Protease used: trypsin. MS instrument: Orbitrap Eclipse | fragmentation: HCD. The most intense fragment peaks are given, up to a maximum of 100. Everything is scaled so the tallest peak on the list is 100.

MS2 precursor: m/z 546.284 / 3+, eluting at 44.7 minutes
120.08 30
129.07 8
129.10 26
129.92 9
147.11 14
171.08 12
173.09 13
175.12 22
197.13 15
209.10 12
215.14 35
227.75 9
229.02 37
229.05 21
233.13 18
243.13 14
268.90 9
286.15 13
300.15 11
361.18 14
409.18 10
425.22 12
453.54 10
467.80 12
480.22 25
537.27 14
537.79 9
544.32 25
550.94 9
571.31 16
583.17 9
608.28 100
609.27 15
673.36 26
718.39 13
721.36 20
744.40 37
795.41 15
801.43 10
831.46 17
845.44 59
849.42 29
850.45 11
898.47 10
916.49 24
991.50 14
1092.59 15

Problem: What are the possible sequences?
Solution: HAAEAQLATAEQQLR (0.99)

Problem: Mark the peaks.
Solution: 173.09 -> int AT, 175.12 -> y1+, 209.10 -> b2+, 361.18 -> b7++, 409.18 -> b4+, 480.22 -> b5+, 544.32 -> y4+, 608.28 -> b6+, 673.36 -> y5+, 721.36 -> b7+, 744.40 -> y6+, 845.44 -> y7+, 898.47 -> y8-H2O+, 916.49 -> y8+

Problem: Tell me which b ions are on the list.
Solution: b2, b4, b5, b6 and b7.

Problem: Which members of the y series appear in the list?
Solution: y1, y4, y5, y6, y7 and y8.